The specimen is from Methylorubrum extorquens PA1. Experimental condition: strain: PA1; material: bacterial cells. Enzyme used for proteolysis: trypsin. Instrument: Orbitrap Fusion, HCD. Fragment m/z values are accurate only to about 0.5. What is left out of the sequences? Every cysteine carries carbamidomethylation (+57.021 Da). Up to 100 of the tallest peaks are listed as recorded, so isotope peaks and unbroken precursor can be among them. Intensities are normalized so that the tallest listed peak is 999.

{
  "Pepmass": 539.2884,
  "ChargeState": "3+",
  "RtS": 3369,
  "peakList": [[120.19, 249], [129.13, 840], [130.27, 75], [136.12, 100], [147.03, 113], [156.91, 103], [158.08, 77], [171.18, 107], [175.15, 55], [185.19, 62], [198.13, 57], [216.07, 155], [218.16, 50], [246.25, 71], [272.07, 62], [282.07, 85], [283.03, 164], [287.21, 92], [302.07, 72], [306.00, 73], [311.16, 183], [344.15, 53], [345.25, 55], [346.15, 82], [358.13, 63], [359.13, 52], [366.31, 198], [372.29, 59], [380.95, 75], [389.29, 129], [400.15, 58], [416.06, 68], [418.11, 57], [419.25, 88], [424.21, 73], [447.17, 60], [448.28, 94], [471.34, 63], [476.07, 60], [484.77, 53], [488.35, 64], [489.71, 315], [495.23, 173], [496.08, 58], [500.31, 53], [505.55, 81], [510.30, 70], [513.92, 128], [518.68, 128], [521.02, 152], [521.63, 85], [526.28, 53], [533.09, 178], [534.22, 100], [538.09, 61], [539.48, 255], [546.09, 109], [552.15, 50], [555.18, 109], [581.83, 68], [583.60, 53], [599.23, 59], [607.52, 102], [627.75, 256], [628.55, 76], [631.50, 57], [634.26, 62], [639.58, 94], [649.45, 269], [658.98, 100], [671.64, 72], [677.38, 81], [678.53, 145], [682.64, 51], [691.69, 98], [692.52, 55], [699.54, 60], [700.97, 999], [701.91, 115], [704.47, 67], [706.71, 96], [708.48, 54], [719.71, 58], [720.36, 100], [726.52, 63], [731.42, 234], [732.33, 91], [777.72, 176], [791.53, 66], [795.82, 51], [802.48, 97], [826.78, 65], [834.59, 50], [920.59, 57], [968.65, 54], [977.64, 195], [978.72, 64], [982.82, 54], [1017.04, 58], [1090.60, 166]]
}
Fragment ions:
mz,ion
175.15,y1
419.25,y3
649.45,y5
389.29,y6^2
977.64,y8
489.71,y8^2
1090.60,y9
546.09,y9^2
627.75,y10^2
700.97,y11^2
216.07,b2
526.28,b4
639.58,b5
726.52,b6
533.09,b9-H2O^2
120.19,imm. F
136.12,imm. Y
978.72,y8 isotope
Proposed peptides:
  SKFYLSLKDDLMR (confidence 99%)
Matched intensity: 31%
Bonds covered: 9 of 12
Order taken from the database: S1-K2, L11-M12